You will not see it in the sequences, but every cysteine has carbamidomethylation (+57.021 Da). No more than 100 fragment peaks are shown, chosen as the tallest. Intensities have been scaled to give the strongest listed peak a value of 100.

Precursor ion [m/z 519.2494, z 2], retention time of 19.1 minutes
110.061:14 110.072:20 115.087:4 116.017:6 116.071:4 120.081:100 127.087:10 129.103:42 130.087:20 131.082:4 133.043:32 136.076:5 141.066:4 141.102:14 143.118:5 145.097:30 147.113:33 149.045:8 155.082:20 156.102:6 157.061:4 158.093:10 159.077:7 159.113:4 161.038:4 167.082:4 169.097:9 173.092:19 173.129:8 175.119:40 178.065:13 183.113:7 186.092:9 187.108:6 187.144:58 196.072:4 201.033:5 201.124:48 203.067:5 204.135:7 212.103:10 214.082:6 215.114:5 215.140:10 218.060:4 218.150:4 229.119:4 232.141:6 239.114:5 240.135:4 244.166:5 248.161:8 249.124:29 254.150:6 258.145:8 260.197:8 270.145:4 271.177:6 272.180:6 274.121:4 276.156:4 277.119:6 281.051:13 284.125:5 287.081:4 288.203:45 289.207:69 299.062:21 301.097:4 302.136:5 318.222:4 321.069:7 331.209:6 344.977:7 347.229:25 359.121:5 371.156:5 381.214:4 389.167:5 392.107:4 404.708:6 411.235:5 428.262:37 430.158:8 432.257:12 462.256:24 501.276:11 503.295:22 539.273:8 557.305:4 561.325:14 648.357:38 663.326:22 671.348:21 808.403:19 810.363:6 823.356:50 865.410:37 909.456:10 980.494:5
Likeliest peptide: ATGCSVDSLK
Est. probability: 0.90
Not ruled out: n/a
Modified residues: only the fixed ones; Monoisotopic mass: 1036.4859 Da; Precursor error: -1.6 ppm; Intensity explained: 26%; Bonds covered: 7 of 9; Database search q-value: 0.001; From protein: Cytoplasmic dynein 2 heavy chain 1 (Dync2h1, Q45VK7); Location: 4189-4198; Stretches of unproven order: A1-T2, G3-C4
Fragment matches:
y1-H2O: 129.103
y6: 648.357
y8: 865.410
y1: 147.113
C(cam) immonium: 133.043
a2: 145.097
y3: 347.229
y4: 462.256
b2-H2O: 155.082
y1-NH3: 130.087
b2: 173.092
y5: 561.325
b3-H2O: 212.103
y2: 260.197
int(SVDS): 389.167
int(SVD-H2O): 284.125
int(SVD): 302.136

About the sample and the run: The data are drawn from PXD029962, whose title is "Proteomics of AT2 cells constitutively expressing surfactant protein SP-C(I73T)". Sample: Mus musculus. Proteomic comparison of isolated lung alveolar type 2 cells from postnatal day 21 mice. Mice carry the surfactant protein C I73T knock-in mutation, with or without AT2-specific Emc3 deletion, and are compared with controls. The aim is to see how Emc3 loss changes the proteome altered by the mutation. Experimental condition: strain: C57BL/6J; material: isolated lung alveolar type 2 cells; genotype: wild type (WT/CreERT). The protease here was trypsin. MS/MS on Q Exactive HF, fragmentation by HCD.